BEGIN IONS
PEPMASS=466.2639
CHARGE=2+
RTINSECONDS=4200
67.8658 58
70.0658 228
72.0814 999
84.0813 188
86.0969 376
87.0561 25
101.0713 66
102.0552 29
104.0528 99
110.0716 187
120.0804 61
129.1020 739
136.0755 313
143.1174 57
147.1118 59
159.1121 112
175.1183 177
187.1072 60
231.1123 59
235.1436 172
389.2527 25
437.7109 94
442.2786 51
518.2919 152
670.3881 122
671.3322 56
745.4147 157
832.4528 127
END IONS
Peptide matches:
  VSNLETIR, firm, 99%
Modified residues: none
Chemical formula: C39H70N12O14
Calculated mass: 930.5134 Da
Explained intensity: 46%
Protein match: Peptidase, M23/M37 family (PP_0435, Q88QQ3)
Location: 175-182
Residues whose order the peaks leave open: N3-L4, T6-I7
Assignments: 72.08 = immonium V | 86.10 = immonium L/I | 87.06 = immonium N | 102.06 = immonium E | 159.11 = a2 | 175.12 = y1 | 187.11 = b2 | 389.25 = y3 | 518.29 = y4 | 745.41 = y6 | 832.45 = y7

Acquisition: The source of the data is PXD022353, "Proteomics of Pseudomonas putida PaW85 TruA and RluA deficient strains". The sample was taken from Pseudomonas putida KT2440. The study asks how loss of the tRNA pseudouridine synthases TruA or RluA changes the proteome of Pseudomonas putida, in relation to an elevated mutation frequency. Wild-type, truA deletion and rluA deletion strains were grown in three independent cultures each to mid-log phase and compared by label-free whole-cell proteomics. The sample: strain: PaW85 (KT2440 isogenic); material: whole cells; genotype: rluA deletion; medium: M9 glucose + casamino acids; time: mid-log phase. The protein sample was treated with trypsin for digestion. MS/MS acquired on LTQ Orbitrap XL.